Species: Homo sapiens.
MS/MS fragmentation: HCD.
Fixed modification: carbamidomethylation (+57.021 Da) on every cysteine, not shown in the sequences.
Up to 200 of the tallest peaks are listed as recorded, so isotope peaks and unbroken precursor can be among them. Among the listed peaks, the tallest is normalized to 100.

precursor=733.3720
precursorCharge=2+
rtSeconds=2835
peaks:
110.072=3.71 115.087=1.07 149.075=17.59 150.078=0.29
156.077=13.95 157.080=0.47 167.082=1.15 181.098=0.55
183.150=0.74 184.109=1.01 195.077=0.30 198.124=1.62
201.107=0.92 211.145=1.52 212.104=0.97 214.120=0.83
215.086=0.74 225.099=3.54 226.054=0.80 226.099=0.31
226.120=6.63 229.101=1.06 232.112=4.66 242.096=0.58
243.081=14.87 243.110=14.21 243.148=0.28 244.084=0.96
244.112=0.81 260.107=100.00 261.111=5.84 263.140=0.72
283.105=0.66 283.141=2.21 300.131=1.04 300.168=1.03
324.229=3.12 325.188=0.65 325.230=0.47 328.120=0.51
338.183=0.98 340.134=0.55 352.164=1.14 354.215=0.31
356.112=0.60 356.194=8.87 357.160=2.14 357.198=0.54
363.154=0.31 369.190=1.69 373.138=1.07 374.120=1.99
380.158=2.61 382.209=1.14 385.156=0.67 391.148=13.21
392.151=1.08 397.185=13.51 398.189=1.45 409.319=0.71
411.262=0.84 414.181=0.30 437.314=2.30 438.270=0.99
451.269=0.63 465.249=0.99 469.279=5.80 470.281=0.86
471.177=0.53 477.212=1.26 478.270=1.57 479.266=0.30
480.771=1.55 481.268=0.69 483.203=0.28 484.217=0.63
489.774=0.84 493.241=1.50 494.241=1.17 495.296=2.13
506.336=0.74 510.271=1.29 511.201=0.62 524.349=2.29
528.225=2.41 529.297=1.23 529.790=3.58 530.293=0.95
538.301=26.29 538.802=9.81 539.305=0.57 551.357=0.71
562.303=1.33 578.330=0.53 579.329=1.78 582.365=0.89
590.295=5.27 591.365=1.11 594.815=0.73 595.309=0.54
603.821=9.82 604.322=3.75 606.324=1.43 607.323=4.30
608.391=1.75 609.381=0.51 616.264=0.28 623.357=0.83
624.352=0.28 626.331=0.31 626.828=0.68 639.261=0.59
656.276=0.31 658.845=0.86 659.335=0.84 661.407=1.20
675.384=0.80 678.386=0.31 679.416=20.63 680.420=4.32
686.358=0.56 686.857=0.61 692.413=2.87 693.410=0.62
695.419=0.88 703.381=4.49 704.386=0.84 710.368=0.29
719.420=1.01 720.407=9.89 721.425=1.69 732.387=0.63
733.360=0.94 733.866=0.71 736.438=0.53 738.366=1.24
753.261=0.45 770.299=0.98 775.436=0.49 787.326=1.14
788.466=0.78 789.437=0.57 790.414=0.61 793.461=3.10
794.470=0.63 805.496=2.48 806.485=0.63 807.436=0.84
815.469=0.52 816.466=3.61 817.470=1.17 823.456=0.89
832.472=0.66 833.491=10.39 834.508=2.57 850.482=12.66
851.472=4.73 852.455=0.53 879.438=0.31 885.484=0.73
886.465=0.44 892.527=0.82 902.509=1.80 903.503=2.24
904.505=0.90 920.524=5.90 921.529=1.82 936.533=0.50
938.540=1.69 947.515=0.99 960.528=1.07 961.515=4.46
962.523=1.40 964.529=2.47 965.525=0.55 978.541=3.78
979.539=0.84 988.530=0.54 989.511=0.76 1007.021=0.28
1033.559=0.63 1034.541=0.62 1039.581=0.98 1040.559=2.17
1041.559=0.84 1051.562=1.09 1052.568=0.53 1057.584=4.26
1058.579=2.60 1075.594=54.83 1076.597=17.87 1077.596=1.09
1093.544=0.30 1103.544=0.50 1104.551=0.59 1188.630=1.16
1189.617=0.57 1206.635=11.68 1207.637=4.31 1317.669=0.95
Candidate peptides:
- MQMPQGNPLLLSH | high, 99%
Modified residues: none | Elemental formula: C63H104N18O18S2 | Bond coverage: 11 of 12 | Protein: Sorting nexin-8 (SNX8, Q9Y5X2) | Position in protein: 54-66 | Neutral mass: 1464.729 Da | Order not shown by the fragments: M1-Q2
Peaks accounted for: immonium H 110.072, y1 156.077, y1 isotope 157.080, internal PL-CO 183.150, internal NP-CO 184.109, internal PQ-CO 198.124, internal MP-CO 201.107, internal PL 211.145, internal NP 212.104, y2-H2O 225.099, internal PQ 226.120, internal MP 229.101, a2 232.112, b2-H2O 242.096, b2-NH3 243.081, y2 243.110, b2-NH3 isotope 244.084, y2 isotope 244.112, b2 260.107, b2 isotope 261.111, internal PQG 283.141, internal QGN 300.131, internal PLL 324.229, internal NPL 325.188, internal PLL isotope 325.230, y3-H2O 338.183, y3 356.194, internal QMP 357.160, y3 isotope 357.198, a3 363.154, b3-H2O 373.138, b3-NH3 374.120, internal GNPL 382.209, b3 391.148, b3 isotope 392.151, internal PQGN 397.185, internal PQGN isotope 398.189, internal MPQG 414.181, internal PLLL 437.314, internal NPLL 438.270, y4-H2O 451.269, y4 469.279, y4 isotope 470.281, b4-NH3 471.177, y9-H2O 2+ 480.771, y9-H2O 2+ isotope 481.268, y9 2+ 489.774, internal PQGNP 494.241, internal PLLLS 524.349, y10-H2O 2+ 529.297, y10-NH3 2+ 529.790, y10-NH3 2+ isotope 530.293, y10 2+ 538.301, y10 2+ isotope 538.802, y10 2+ 2nd isotope 539.305, y5 582.365, y11-H2O 2+ 594.815, y11-NH3 2+ 595.309, y11 2+ 603.821, y11 2+ isotope 604.322, internal PQGNPL 607.323, b5 616.264, y12-H2O 2+ 658.845, y12-NH3 2+ 659.335, y6-H2O 661.407, y6 679.416, y6 isotope 680.420, b7-NH3 770.299, b7 787.326, y7 793.461, y7 isotope 794.470, y8-H2O 832.472, y8 850.482, y9-H2O 960.528, y9-NH3 961.515, y9-NH3 isotope 962.523, y9 978.541, y9 isotope 979.539, y10-H2O 1057.584, y10-H2O isotope 1058.579, y10 1075.594, y10 isotope 1076.597, y10 2nd isotope 1077.596, y11-H2O 1188.630, y11-NH3 1189.617, y11 1206.635, y11 isotope 1207.637, y12-NH3 1317.669